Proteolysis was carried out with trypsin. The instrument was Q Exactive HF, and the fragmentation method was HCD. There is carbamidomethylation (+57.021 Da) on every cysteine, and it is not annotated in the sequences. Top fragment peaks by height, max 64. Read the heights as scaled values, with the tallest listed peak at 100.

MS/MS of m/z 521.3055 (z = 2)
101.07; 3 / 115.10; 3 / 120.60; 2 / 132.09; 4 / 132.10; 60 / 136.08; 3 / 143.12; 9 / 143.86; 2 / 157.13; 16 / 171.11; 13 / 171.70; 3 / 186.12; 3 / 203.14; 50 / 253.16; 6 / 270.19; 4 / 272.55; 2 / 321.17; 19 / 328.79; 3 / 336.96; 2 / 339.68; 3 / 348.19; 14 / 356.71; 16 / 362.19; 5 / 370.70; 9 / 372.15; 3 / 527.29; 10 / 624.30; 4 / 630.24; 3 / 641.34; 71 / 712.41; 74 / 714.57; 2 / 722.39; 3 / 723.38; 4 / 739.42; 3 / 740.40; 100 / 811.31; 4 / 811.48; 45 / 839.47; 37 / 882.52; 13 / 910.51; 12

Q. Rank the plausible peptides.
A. LRQENVVAL - confident

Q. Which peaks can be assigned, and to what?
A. 101.07 Imm-Q | 132.10 y1 | 143.12 VA-CO internal | 171.11 VA internal | 203.14 y2 | 253.16 b2-NH3 | 270.19 b2 | 321.17 b5(2+) | 362.19 b6-NH3(2+) | 370.70 b6(2+) | 372.15 QEN internal | 527.29 b4 | 624.30 b5-NH3 | 641.34 b5 | 712.41 a6 | 722.39 b6-H2O | 723.38 b6-NH3 | 740.40 b6 | 811.48 a7 | 839.47 b7 | 882.52 a8 | 910.51 b8